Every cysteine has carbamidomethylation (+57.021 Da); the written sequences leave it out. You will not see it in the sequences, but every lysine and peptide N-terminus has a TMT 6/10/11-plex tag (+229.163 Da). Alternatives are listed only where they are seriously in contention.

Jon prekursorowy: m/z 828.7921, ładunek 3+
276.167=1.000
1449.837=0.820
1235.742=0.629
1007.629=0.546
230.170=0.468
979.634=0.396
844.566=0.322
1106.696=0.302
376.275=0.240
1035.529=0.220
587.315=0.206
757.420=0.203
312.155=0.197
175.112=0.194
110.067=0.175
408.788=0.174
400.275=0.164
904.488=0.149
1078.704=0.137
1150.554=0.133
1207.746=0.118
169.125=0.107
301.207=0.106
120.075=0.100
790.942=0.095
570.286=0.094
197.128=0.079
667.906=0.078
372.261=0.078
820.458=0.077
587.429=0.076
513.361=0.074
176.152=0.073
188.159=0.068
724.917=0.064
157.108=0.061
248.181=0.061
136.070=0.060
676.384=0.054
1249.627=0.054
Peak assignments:
ion	m/z
y2	276.167
y5	587.315
y7	757.420
y8	904.488
y9	1035.529
y10	1150.554
y11	1249.627
b1	587.429
b3++	372.261
b4	844.566
b5	1007.629
b6	1106.696
b7	1235.742
b8++	667.906
b9	1449.837
b10++	790.942
y1-H2O	157.108
y5-NH3	570.286
a5	979.634
a6	1078.704
a7	1207.746
int PV	197.128
int PVD	312.155
intact tag	230.170
Peptide matches:
* KVGTYVEVDMFGLPVDTR (prob. 0.99)
Modifications: only the fixed ones
Molecular formula: C107[13C]8H184N24[15N]2O32S
Mass error: +1.8 ppm
Share of listed intensity explained: 78%
Bond coverage: 12 of 17
Order not fixed by the main ion series: V2-G3, G12-L13, P14-D16, T17-R18

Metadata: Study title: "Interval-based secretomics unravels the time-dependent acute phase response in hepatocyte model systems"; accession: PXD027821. organism=Homo sapiens. The sample: material: secretome (cell culture supernatant). Peptides were produced with trypsin as the protease. The instrument used was Q Exactive.